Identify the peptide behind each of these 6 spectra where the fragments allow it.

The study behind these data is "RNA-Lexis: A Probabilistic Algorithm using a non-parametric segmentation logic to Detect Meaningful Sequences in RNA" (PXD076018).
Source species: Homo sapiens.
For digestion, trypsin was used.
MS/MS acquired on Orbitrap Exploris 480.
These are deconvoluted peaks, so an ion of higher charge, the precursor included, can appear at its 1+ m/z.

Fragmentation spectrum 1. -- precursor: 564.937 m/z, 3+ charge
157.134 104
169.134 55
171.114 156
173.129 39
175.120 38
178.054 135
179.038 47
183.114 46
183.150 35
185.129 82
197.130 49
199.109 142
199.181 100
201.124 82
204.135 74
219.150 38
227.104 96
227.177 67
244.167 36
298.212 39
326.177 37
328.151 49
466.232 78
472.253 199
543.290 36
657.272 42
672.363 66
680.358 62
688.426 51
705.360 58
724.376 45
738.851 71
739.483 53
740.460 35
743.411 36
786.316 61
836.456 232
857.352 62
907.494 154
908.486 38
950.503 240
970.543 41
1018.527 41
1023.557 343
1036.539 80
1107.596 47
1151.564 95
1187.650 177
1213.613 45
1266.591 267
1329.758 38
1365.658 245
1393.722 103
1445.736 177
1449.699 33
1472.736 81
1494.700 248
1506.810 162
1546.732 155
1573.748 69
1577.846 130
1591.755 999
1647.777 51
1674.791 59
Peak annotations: 157.134 [AL-CO internal]; 171.114 [a2]; 185.129 [AL internal]; 199.109 [b2]; 204.135 [y1]; 227.104 [PE internal]; 328.151 [b3]; 466.232 [y3]; 657.272 [b6]; 705.360 [y5-H2O]; 738.851 [y12-H2O^2]; 786.316 [b7]; 836.456 [y6]; 857.352 [b8]; 907.494 [y7]; 1018.527 [y8-H2O]; 1036.539 [y8]; 1151.564 [y9]; 1266.591 [y10]; 1365.658 [y11]; 1494.700 [y12]; 1573.748 [y13-H2O]; 1591.755 [y13]
Best match: TPEVDDEALEKFDK[+57.0215]
Conf.: 0.60
Not ruled out: TPEVDDEALEKFD[+57.0215]K [0.10]

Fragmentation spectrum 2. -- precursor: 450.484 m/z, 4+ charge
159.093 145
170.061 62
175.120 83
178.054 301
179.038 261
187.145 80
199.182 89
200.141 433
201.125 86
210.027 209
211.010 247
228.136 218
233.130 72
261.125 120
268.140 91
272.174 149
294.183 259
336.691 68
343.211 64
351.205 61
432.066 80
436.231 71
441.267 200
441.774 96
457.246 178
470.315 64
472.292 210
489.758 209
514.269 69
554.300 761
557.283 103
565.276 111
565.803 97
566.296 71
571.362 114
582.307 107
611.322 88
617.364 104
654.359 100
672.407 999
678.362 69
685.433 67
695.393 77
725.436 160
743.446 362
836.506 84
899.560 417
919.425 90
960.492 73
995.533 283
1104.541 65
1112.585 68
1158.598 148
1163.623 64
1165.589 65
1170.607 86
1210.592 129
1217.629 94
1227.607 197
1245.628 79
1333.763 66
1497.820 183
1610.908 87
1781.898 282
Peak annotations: 268.140 [b2-NH3]; 294.183 [y2]; 436.231 [b4-NH3]; 457.246 [y3]; 489.758 [b8-NH3^2]; 554.300 [y4]; 565.276 [b5-NH3]; 582.307 [b5]; 678.362 [b6-NH3]; 695.393 [b6]; 919.425 [y7]; 995.533 [b8]; 1104.541 [y8]; 1158.598 [b9]; 1217.629 [y9]; 1227.607 [b10-H2O]; 1245.628 [b10]
Best match: QRPAEIK[+57.0215]DYSPYFK
Conf.: 0.75

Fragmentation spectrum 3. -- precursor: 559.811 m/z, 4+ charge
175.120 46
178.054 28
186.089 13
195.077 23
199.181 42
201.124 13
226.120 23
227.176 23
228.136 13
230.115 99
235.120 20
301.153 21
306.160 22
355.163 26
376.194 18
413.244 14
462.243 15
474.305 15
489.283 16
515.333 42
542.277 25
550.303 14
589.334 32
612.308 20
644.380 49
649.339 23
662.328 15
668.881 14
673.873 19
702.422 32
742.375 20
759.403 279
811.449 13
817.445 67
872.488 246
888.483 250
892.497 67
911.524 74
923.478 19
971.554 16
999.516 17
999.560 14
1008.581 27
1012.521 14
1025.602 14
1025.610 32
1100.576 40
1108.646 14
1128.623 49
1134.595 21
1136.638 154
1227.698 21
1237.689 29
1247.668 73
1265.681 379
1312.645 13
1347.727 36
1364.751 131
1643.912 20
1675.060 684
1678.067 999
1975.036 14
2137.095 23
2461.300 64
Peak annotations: 175.120 [y1]; 235.120 [b2]; 355.163 [PQE internal]; 515.333 [y4]; 644.380 [y5]; 673.873 [b12-H2O^2]; 742.375 [y6-NH3]; 759.403 [y6]; 872.488 [y7]; 911.524 [b8]; 971.554 [y8]; 1008.581 [b9]; 1108.646 [a10]; 1136.638 [b10]; 1237.689 [a11]; 1247.668 [b11-H2O]; 1265.681 [b11]; 1347.727 [b12-NH3]; 1364.751 [b12]
Best match: HPIKHQGLPQEVLN[+0.9840]ENLLR
Conf.: 0.99

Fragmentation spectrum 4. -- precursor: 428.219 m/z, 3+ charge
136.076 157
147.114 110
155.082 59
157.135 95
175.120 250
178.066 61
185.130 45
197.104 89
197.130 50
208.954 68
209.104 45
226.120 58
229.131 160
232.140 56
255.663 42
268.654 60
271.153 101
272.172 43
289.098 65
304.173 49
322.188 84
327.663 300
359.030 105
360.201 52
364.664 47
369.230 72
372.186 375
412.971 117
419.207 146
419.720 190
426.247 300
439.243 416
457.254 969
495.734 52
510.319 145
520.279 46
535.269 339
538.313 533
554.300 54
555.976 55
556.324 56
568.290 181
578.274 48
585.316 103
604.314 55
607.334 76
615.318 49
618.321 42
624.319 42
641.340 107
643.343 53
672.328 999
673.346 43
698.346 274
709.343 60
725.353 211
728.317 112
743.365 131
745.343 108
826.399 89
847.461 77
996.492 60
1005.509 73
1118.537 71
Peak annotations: 175.120 [y1]; 229.131 [y4^2]; 232.140 [y2]; 271.153 [b2]; 360.201 [y3]; 364.664 [y6-NH3^2]; 439.243 [b4]; 457.254 [y4]; 510.319 [a5]; 538.313 [b5]; 568.290 [y5-NH3]; 585.316 [y5]; 698.346 [b6]; 728.317 [y6-NH3]; 745.343 [y6]; 826.399 [b7]
Best match: [+57.0215]-GRPAVC[+57.0215]QPQGR
Conf.: 0.45

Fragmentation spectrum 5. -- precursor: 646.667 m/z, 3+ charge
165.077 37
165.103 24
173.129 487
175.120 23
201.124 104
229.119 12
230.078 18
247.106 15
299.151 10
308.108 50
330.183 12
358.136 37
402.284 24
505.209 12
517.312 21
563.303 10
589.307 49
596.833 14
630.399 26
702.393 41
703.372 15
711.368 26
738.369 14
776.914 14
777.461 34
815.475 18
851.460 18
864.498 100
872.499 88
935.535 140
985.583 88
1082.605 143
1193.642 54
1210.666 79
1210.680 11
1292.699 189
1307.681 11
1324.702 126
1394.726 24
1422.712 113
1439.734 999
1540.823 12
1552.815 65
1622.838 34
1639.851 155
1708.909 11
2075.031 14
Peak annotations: none
Best match: no confident match

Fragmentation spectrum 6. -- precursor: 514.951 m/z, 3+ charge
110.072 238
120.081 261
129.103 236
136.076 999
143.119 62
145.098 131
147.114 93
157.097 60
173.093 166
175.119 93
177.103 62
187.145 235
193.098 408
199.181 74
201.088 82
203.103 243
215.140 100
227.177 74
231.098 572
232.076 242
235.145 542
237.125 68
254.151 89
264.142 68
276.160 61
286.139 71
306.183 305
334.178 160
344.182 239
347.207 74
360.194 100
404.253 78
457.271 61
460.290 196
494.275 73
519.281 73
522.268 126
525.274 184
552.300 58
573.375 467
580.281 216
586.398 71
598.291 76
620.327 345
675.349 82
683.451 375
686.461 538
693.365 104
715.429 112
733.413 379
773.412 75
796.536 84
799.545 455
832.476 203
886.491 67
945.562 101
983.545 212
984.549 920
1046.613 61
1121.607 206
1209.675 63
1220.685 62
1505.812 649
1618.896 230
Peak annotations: 129.103 [y1-H2O]; 136.076 [imm. Y]; 147.114 [y1]; 193.098 [a1]; 276.160 [y2]; 306.183 [a2]; 334.178 [b2]; 404.253 [y3]; 519.281 [y4]; 580.281 [b4-H2O]; 598.291 [b4]; 620.327 [y5]; 693.365 [b5-H2O]; 733.413 [y6]; 832.476 [y7]; 945.562 [y8]; 1046.613 [y9]; 1121.607 [b9-H2O]; 1209.675 [y10]
Best match: [+57.0215]-YLYTLVITDKEK
Conf.: 0.70